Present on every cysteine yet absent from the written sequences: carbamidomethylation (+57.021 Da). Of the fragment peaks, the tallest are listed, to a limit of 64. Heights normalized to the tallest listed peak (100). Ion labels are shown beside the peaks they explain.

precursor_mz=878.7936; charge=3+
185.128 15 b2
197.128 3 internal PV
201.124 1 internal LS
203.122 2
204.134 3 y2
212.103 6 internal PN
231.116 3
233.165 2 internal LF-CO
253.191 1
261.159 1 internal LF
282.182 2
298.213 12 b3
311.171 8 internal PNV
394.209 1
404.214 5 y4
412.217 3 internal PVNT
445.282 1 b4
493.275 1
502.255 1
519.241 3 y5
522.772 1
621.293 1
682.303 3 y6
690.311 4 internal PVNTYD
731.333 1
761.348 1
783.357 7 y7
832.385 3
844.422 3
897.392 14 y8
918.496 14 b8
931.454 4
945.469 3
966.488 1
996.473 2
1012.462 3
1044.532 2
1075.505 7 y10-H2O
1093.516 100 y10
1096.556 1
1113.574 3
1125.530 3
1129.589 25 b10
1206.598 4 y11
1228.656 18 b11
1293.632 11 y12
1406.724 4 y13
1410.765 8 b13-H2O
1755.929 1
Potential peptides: {"ALLFSKEEPNVLSIPVNTYDAEGK": "very strong, 99%"}
Mods: none
Calculated monoisotopic mass: 2633.3588 Da
Explained intensity: 86%
Cleavages seen: 15 of 23
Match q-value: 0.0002
Protein match: Beta propeller domain containing protein (NVIE_002220, A0A060HML7)
Protein positions: 637-660

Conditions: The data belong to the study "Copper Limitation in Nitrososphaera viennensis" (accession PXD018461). Source species: Nitrososphaera viennensis EN76. Experimental condition: strain: EN76; material: cells; treatment: copper limitation (TETA chelator); time: 13 days; extract: TRIzol protein extract. Proteins were proteolysed with trypsin. Run on Q Exactive Plus. Where isotope peaks gave a fragment's charge, it was converted to its singly charged m/z.